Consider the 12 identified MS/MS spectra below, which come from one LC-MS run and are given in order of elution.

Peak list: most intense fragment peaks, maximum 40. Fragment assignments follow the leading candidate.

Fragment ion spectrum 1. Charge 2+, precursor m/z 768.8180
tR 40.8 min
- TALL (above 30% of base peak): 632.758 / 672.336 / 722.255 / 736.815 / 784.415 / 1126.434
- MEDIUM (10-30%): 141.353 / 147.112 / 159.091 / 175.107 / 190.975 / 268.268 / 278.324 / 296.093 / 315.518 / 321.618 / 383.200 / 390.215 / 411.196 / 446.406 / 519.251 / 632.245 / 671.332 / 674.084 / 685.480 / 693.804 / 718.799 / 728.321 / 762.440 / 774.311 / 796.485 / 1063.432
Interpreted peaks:
mz,ion
147.11,y1 +K
390.22,y3 +GW
519.25,y4 +E
1126.43,y9
632.25,y10++ +H
411.20,b4
774.31,b7 +SEM[Oxidation]
175.11,a2
383.20,a4
736.82,p-CH4SO++
159.09,W immonium
Best hit: TTAHSEM[Oxidation]DEEGWK, 99%
Error: +1.0 ppm
From protein: McpB (mcpB, Q6URI6)
Residues: 635-647
Order not fixed by the main ion series: T1-A3, S5-M7, D8-E9, G11-W12

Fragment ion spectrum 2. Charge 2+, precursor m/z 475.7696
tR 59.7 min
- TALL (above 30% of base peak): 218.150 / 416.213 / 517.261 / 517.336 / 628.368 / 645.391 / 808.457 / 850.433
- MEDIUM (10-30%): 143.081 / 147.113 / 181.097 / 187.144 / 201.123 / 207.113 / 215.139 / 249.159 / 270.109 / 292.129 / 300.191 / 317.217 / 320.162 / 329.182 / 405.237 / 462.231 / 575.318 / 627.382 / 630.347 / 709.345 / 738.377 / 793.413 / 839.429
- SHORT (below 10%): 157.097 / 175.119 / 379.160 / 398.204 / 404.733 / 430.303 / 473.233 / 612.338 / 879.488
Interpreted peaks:
mz,ion
147.11,y1 +K
218.15,y2 +A
317.22,y3 +V
430.30,y4 +L
517.34,y5 +S
645.39,y6 +Q
808.46,y7 +Y
404.73,y7++
879.49,y8 +A
143.08,b2 +AA
201.12,y2-NH3
300.19,y3-NH3
627.38,y6-H2O
628.37,y6-NH3
292.13,int YQ
329.18,int QSL
379.16,int YQS
Best hit: AAYQSLVAK, 99%
Error: +1.4 ppm
From protein: FHA domain-containing protein (B9G79_15955, A0A1Z3NBW1)
Residues: 502-510
Order not fixed by the main ion series: none
Looks chimeric with: VGYLTPGDK/2 at m/z 475.25, with b2 157.10, b3 320.16, y4 416.21, y5 517.26, y6 630.35, y7 793.41, y8 850.43

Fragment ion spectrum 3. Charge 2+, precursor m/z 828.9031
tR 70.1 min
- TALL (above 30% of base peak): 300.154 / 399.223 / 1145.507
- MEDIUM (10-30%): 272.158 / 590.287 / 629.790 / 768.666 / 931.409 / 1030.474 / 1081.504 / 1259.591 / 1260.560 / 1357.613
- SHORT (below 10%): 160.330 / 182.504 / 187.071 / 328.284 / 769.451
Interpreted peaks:
mz,ion
590.29,y7
931.41,y10 +GM[Oxidation]H
1030.47,y11 +V
1145.51,y12 +D
629.79,y13++ +I
187.07,b2 +DA
300.15,b3 +I
399.22,b4 +V
1081.50,y12-CH4SO
272.16,a3
Best hit: DAIVIDVGM[Oxidation]HGSGQGGK, 90%
Error: -1.3 ppm
From protein: Bifunctional protein FolD (folD, Q6MI74)
Residues: 223-239
Order not fixed by the main ion series: D1-A2, G8-H10, G11-K17

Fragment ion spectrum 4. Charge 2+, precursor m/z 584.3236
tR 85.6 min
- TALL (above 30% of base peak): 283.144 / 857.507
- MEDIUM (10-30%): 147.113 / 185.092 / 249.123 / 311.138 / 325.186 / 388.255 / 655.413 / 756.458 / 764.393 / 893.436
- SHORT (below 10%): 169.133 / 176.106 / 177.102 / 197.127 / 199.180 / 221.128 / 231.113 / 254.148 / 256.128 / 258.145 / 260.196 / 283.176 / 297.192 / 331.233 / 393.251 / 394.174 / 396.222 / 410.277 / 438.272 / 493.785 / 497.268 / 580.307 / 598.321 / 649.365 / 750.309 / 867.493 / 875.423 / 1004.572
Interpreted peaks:
mz,ion
147.11,y1 +K
260.20,y2 +I
331.23,y3 +A
388.26,y4 +G
655.41,y7 +APV
756.46,y8 +T
857.51,y9 +T
1004.57,y10 +F
311.14,b2 +YF
493.79,y10-H2O++
394.17,b3-H2O
283.14,a2
169.13,int PV-CO
197.13,int PV
221.13,int FT-CO
231.11,int FT-H2O
249.12,int FT
254.15,int PVG
325.19,int APVG
438.27,int PVGAI
Best hit: YFTTAPVGAIK, 99%
Error: -0.8 ppm
Order not fixed by the main ion series: A5-V7

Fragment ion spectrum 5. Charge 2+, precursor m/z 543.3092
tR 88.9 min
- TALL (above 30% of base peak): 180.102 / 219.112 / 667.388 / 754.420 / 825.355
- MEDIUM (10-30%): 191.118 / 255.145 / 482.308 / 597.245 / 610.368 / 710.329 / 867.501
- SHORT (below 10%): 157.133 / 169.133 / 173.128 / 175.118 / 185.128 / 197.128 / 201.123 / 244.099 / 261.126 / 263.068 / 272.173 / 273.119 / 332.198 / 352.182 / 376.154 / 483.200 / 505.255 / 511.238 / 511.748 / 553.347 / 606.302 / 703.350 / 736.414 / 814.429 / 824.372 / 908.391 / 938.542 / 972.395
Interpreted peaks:
mz,ion
175.12,y1 +R
272.17,y2 +P
482.31,y4 +PI
553.35,y5 +A
610.37,y6 +G
667.39,y7 +G
754.42,y8 +S
867.50,y9 +I
938.54,y10 +A
219.11,b2 +FA
332.20,b3 +I
255.15,y2-NH3
736.41,y8-H2O
191.12,a2
157.13,int AI-CO
173.13,int IS-CO
185.13,int AI
201.12,int IS
273.12,int SGGA
Best hit: FAISGGAPIPR, 99%
Error: +0.8 ppm
From protein: Long-chain fatty acid--CoA ligase (B9G79_03635, A0A1Z3N5G5)
Residues: 344-354
Order not fixed by the main ion series: P8-I9

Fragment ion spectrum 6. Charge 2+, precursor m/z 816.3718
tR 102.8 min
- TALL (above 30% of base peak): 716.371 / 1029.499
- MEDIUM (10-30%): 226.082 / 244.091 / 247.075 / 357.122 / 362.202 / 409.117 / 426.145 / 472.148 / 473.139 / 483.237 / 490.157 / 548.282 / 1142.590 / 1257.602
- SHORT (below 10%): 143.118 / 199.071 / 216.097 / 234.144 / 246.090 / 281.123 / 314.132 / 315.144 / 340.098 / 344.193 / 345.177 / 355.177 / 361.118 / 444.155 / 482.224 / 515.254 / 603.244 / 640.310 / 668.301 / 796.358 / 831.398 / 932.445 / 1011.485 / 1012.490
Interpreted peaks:
mz,ion
234.14,y2 +SK
362.20,y3 +Q
548.28,y4 +W
716.37,y6 +PA
831.40,y7 +D
932.45,y8 +T
1029.50,y9 +P
515.25,y9++
1142.59,y10 +L
1257.60,y11 +D
244.09,b2 +EN
490.16,b4 +MD
603.24,b5 +L
344.19,y3-H2O
345.18,y3-NH3
1011.49,y9-H2O
226.08,b2-H2O
357.12,b3-H2O
472.15,b4-H2O
473.14,b4-NH3
216.10,a2
246.09,int NM
247.08,int MD
314.13,int PTD
315.14,int WQ
355.18,int PAW
361.12,int NMD
482.22,int PTDPA
483.24,int PAWQ
668.30,int PTDPAW
1012.49,y9-H2O isotope
Best hit: ENMDLPTDPAWQSK, 99%
Error: -0.4 ppm
From protein: Glutamate--tRNA ligase (gltX, Q6MKR6)
Residues: 353-366
Order not fixed by the main ion series: E1-N2, P9-A10, S13-K14

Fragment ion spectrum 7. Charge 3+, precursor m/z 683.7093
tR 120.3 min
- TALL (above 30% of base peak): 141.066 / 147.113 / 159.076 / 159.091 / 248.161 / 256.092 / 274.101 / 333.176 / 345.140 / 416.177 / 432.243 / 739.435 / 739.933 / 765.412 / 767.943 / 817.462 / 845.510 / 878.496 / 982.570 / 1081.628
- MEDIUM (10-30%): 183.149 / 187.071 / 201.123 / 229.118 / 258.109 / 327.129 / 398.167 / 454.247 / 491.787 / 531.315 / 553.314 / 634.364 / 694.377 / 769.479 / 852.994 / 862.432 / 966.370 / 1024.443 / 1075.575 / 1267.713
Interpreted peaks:
mz,ion
147.11,y1 +K
248.16,y2 +T
845.51,y8
982.57,y9 +H
491.79,y9++
1081.63,y10 +V
1267.71,y11 +W
634.36,y11++
739.44,y13++ +PI
767.94,y14++ +G
852.99,y16++ +AV
159.08,b2 +GT
274.10,b3 +D
345.14,b4 +A
416.18,b5 +A
141.07,b2-H2O
256.09,b3-H2O
327.13,b4-H2O
398.17,b5-H2O
187.07,int DA
201.12,int VT
258.11,int DAA
454.25,int GPIW
159.09,W immonium
739.93,y13++ isotope
Best hit: GTDAAVGPIWVHGTLNLVTK, 99%
Error: +0.3 ppm
From protein: DUF3299 domain-containing protein (B9G79_13120, A0A1Z3NAE1)
Residues: 98-117
Order not fixed by the main ion series: G1-T2, P8-I9, G13-V18

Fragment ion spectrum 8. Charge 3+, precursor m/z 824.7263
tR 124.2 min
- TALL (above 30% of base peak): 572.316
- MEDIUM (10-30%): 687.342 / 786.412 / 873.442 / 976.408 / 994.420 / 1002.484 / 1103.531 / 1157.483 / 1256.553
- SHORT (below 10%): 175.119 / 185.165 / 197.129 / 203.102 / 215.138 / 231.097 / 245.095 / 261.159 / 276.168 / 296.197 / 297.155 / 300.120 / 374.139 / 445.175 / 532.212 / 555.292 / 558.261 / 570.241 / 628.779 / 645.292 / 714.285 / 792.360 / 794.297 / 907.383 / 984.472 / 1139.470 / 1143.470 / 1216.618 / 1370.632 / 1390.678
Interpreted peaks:
mz,ion
175.12,y1 +R
276.17,y2 +T
572.32,y5 +PAQ
687.34,y6 +D
786.41,y7 +V
873.44,y8 +S
1002.48,y9 +E
1103.53,y10 +T
1216.62,y11 +I
558.26,b5
645.29,b6 +S
792.36,b7 +F
907.38,b8 +D
994.42,b9 +S
1157.48,b10 +Y
1256.55,b11 +V
555.29,y5-NH3
984.47,y9-H2O
976.41,b9-H2O
1139.47,b10-H2O
197.13,int IT-H2O
203.10,int TE-CO
215.14,int IT
231.10,int TE
245.10,int PM[Oxidation]
297.16,int PAQ
374.14,int PM[Oxidation]E
445.18,int PM[Oxidation]EA
Best hit: IPM[Oxidation]EASFDSYVITESVDPAQTR, 99%
Error: +1.8 ppm
From protein: Polyketide cyclase (Bd3652, Q6MHA0)
Residues: 112-133
Order not fixed by the main ion series: I1-A5, P18-Q20

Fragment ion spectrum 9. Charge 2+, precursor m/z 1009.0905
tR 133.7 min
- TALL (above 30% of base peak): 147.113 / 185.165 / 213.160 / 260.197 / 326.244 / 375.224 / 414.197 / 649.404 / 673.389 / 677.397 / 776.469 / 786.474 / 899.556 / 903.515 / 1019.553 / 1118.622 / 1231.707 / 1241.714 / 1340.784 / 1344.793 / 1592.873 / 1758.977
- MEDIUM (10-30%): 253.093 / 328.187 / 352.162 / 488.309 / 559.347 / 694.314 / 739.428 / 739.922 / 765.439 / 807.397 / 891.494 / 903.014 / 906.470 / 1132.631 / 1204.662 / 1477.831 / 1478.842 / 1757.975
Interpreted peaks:
mz,ion
147.11,y1 +K
260.20,y2 +I
375.22,y3 +D
488.31,y4 +L
559.35,y5 +A
673.39,y6 +N
786.47,y7 +I
899.56,y8 +L
1241.71,y11 +DQV
1340.78,y12 +V
1477.83,y13 +H
739.43,y13++
1592.87,y14 +D
903.01,y16++ +LV
213.16,b2 +VI
326.24,b3 +L
677.40,b6 +VDH
776.47,b7 +V
891.49,b8 +D
1019.55,b9 +Q
1118.62,b10 +V
1231.71,b11 +L
1344.79,b12 +I
765.44,b14++ +NA
1757.98,b16 +LD
185.17,a2
649.40,a6
253.09,int DH
328.19,int LVD
352.16,int VDH
414.20,int NALD
903.52,y16++ isotope
1478.84,y13 isotope
1758.98,b16 isotope
Best hit: VILVDHVDQVLINALDIK, 99%
Error: +2.2 ppm
From protein: Lon protease (lon, A0A161PEK6)
Residues: 788-805
Order not fixed by the main ion series: V1-I2

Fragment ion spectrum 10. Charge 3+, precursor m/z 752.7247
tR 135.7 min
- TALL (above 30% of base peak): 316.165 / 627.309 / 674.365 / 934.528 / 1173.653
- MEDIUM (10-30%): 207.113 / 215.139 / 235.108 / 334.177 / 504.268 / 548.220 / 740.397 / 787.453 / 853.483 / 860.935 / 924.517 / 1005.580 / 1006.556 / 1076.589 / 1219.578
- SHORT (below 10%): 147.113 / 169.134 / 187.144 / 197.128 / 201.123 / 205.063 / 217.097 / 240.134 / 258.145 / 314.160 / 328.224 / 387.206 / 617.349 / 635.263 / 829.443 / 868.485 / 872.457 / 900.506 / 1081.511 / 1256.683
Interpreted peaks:
mz,ion
627.31,y5
314.16,y5++
740.40,y6 +L
853.48,y7 +L
924.52,y8 +A
215.14,b2 +TI
328.22,b3 +L
1219.58,b11
197.13,b2-H2O
187.14,a2
387.21,int LIC[Carbamidomethyl]
Best hit: TILIC[Carbamidomethyl]SAMEAEIALLPPEER, 90%
Error: -0.8 ppm
From protein: Ribosome-binding ATPase YchF (ychF, A0A1Z3N6N9)
Residues: 236-255
Order not fixed by the main ion series: T1-I2, I4-E11, P16-R20

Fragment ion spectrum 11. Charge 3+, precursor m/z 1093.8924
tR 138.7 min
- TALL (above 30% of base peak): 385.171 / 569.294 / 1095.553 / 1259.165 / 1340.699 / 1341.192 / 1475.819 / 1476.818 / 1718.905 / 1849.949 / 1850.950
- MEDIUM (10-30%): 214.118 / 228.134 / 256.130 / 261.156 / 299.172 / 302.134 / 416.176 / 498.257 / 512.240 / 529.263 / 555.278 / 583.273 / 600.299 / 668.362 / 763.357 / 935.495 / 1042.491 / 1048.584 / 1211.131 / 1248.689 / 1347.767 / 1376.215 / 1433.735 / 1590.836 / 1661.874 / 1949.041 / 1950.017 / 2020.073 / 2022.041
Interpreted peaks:
mz,ion
261.16,y2 +NK
935.50,y7
1048.58,y8 +I
1248.69,y10 +SI
1347.77,y11 +V
1475.82,y13 +GA
1590.84,y14 +D
1661.87,y15 +A
1718.91,y16 +G
1849.95,y17 +M
1949.04,y18 +V
2020.07,y19 +A
1259.17,y24++
1340.70,y25++ +Y
1376.22,y26++ +A
302.13,b3 +SDV
416.18,b4 +N
529.26,b5 +L
600.30,b6 +A
763.36,b7 +Y
512.24,b5-NH3
583.27,b6-NH3
214.12,int VN
228.13,int NL
256.13,int PSA
299.17,int NLA
385.17,int PSAE
498.26,int PSAEI
569.29,int PSAEIA
1341.19,y25++ isotope
1476.82,y13 isotope
1850.95,y17 isotope
Best hit: SDVNLAYPSAEIAVMGADGAVSIIFREEINK, 99%
Error: +1.9 ppm
From protein: Propionyl-CoA carboxylase beta chain (B9G79_00430, A0A1Z3N3T2)
Residues: 424-454
Order not fixed by the main ion series: S1-V3, P8-I12, G19-A20, S22-I23, F25-I29, N30-K31

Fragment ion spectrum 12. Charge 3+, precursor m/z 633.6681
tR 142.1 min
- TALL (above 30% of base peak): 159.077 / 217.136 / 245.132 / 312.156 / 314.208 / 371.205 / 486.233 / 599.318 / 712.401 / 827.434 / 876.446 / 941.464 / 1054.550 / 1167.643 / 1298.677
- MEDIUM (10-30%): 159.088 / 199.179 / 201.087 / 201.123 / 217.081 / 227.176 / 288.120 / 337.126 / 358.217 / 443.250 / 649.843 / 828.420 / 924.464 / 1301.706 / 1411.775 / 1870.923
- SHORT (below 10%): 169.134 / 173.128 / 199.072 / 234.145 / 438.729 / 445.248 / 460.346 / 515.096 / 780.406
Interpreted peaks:
mz,ion
234.15,y2 +SK
371.21,y3 +H
486.23,y4 +D
599.32,y5 +L
712.40,y6 +L
827.43,y7 +D
941.46,y8 +N
1054.55,y9 +I
1167.64,y10 +L
1298.68,y11 +M
649.84,y11++
1411.78,y12 +L
159.08,b2 +SA
288.12,b3 +E
173.13,int SL-CO
199.07,int ES-H2O
199.18,int LL-CO
201.09,int AE
201.12,int SL
217.08,int ES
217.14,int LM-CO
227.18,int LL
245.13,int LM
314.21,int SLL
358.22,int LLM
443.25,int ESLL
445.25,int SLLM
Best hit: SAESLLMLINDLLDHSK, 99%
Error: +0.3 ppm
From protein: Sensory/regulatory protein RpfC (B9G79_01855, A0A1Z3N4I9)
Residues: 399-415
Order not fixed by the main ion series: S1-A2, S4-L5, S16-K17

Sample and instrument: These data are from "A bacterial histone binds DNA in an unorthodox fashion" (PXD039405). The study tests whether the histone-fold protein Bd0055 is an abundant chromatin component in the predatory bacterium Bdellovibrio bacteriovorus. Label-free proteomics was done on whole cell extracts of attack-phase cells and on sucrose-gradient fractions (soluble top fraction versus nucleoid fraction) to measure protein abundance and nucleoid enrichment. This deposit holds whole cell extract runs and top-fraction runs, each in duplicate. Sample details: organism: Bdellovibrio bacteriovorus; material: cells; extract: whole cell extract; method: Q Exactive, HCD, 120 min gradient. Proteins were subjected to digestion with trypsin. Fragmented using HCD.